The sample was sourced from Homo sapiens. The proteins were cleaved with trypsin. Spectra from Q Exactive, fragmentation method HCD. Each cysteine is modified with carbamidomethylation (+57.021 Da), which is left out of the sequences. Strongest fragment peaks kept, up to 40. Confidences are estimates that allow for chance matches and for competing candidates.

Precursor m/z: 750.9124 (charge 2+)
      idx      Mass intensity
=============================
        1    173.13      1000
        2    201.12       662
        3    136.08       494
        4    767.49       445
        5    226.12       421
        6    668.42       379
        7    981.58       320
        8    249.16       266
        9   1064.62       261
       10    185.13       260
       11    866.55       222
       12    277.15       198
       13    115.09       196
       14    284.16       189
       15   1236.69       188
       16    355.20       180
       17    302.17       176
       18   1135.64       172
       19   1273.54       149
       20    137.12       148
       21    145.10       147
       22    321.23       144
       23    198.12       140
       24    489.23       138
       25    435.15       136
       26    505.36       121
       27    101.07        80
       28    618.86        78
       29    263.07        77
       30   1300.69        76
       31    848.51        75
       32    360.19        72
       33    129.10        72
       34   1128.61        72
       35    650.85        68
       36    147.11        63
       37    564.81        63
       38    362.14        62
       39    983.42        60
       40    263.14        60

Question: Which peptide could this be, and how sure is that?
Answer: TVTAM[+15.9949]DVVYALK[+8.0142]R[+10.0083]
Est. probability: 99%

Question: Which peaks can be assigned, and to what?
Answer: 173.13 a2, 201.12 b2, 136.08 immonium Y, 767.49 y6, 668.42 y5, 981.58 y8, 1064.62 y9-CH4SO, 185.13 y1, 866.55 y7, 284.16 b3-H2O, 1236.69 y11-CH4SO, 355.20 b4-H2O, 302.17 b3, 321.23 y2, 435.15 internal-TAM[+15.9949]D, 505.36 y4, 618.86 y11-CH4SO^2, 263.07 internal-M[+15.9949]D, 1300.69 y11, 1128.61 y9, 650.85 y11^2, 564.81 y9^2, 362.14 internal-M[+15.9949]DV, 263.14 internal-VY

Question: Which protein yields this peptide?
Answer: Histone H4 (H4C1, P62805), residues 81 to 93.